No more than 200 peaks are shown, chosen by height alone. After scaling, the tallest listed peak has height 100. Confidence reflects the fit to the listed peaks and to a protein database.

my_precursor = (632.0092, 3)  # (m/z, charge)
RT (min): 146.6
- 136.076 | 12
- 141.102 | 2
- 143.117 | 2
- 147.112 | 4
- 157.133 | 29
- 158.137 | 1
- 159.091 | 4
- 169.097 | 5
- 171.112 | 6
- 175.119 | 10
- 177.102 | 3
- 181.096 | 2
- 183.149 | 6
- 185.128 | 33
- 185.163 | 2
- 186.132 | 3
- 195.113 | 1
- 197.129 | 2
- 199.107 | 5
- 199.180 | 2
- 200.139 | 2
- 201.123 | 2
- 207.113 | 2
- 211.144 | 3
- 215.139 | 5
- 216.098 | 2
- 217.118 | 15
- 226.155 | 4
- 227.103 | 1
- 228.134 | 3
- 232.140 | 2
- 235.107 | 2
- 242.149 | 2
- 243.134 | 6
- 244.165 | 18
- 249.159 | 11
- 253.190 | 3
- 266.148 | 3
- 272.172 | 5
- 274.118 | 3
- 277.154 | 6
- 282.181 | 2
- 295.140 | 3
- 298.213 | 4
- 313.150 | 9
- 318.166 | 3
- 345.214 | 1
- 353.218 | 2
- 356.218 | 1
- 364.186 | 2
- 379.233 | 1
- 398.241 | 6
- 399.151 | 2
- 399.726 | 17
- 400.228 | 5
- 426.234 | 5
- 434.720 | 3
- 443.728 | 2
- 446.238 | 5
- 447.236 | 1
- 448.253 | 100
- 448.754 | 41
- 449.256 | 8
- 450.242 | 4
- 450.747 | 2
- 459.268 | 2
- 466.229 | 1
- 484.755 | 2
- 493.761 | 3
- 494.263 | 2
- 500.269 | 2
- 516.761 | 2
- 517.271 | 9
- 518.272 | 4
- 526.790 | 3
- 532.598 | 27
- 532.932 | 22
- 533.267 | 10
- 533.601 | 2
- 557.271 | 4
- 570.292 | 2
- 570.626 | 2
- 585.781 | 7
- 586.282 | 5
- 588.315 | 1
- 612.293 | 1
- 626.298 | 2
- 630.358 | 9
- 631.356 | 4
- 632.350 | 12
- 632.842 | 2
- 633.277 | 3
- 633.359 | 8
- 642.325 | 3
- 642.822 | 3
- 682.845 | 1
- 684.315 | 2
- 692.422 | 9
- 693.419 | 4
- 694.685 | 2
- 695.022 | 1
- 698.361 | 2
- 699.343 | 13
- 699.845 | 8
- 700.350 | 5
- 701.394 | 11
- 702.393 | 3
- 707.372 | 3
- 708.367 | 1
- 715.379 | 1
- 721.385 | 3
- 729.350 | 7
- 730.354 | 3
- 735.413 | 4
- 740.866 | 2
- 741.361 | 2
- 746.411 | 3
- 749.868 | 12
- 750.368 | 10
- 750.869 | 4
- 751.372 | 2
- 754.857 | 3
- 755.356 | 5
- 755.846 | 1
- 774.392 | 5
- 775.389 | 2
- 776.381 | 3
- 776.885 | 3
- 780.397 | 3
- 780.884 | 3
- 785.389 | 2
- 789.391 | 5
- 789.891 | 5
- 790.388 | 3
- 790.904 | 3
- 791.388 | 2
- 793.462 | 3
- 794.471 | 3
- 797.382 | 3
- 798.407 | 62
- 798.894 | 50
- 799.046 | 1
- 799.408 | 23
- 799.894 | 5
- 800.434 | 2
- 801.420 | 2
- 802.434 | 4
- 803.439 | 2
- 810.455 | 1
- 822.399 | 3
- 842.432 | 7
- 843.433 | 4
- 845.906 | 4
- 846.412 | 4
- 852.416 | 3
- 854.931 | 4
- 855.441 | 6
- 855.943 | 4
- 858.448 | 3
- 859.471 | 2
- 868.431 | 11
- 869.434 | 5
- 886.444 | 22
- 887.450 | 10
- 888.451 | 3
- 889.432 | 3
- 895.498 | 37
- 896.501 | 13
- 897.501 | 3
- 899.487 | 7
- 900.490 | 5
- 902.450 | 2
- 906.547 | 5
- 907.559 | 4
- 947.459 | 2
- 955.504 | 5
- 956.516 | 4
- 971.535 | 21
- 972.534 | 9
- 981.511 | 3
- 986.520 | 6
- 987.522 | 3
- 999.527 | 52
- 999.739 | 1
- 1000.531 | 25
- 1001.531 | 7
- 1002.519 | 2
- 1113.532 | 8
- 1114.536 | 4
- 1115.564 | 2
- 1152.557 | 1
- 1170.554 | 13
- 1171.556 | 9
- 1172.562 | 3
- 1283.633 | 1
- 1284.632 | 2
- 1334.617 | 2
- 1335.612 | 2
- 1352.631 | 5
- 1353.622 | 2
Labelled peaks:
mz,ion
175.12,y1
446.24,y4
517.27,y5
630.36,y6
701.39,y7
399.73,y8^2
895.50,y9
448.25,y9^2
185.13,b2
698.36,b6
886.44,b8
443.73,b8^2
999.53,b9
500.27,b9^2
868.43,b8-H2O
434.72,b8-H2O^2
981.51,b9-H2O
588.32,b11-H2O^2
157.13,a2
858.45,a8
971.54,a9
266.15,internal-PPA
282.18,internal-PAL
353.22,internal-PALA
379.23,internal-LPPA
158.14,a2 isotope
186.13,b2 isotope
400.23,y8^2 isotope
448.75,y9^2 isotope
449.26,y9^2 2nd isotope
518.27,y5 isotope
702.39,y7 isotope
869.43,b8-H2O isotope
887.45,b8 isotope
888.45,b8 2nd isotope
896.50,y9 isotope
897.50,y9 2nd isotope
972.53,a9 isotope
1000.53,b9 isotope
1001.53,b9 2nd isotope
Suggested sequence: AIMRPESTLPPALAAAER (secure)
Chemical formula: C82H140N24O25S | Theoretical neutral mass: 1893.0142 Da | Error: -4.5 ppm | Backbone bonds with an ion: 10 of 17 | Residues the ladder does not order: A1-I2, M3-E6, S7-T8, A15-E17

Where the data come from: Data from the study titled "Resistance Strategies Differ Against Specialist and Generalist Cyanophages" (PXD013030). Sample conditions: organism: Synechococcus; treatment: uninfected. The digestion used trypsin. Tandem mass spectra were obtained on Q Exactive by means of HCD fragmentation.